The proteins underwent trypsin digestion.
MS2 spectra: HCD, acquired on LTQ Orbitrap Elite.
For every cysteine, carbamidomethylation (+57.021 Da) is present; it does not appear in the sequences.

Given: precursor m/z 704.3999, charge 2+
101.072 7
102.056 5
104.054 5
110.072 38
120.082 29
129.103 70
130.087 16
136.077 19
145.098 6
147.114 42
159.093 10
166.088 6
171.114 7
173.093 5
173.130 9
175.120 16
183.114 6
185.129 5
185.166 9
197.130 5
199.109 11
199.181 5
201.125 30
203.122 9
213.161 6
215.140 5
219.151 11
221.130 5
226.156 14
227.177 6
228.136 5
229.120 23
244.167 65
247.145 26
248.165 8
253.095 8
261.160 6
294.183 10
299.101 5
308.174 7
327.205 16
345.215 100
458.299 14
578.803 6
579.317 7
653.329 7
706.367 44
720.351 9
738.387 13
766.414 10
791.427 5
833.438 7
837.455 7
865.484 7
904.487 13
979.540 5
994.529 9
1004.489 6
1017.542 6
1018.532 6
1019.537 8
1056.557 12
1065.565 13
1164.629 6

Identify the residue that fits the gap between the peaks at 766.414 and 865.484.
The distance between the peaks is 99.070, which fits the residue mass of valine (V), 99.068.

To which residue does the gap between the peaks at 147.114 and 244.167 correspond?
Measured gap 97.053 versus residue mass 97.053: a match to proline (P).

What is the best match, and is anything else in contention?
DLVTSHLVEAVPK
P(correct): 99%

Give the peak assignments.
102.056 -> E immonium; 110.072 -> H immonium; 129.103 -> y1-18; 130.087 -> y1-17; 147.114 -> y1; 201.125 -> a2; 226.156 -> y2-18; 229.120 -> b2; 244.167 -> y2; 653.329 -> b6; 766.414 -> b7; 865.484 -> b8; 994.529 -> b9; 1065.565 -> b10; 1164.629 -> b11

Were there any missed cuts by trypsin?
The peptide contains none.

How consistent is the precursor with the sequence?
The m/z calculates to 704.3957, so the error is +5.9 ppm.

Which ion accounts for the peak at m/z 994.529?
Identity of m/z 994.529: b9 - the first 9 residues (DLVTSHLVE), charge 1+.

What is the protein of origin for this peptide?
Vacuolar transporter chaperone complex subunit 4 (VTC4, Q59PH5), residues 451 to 463.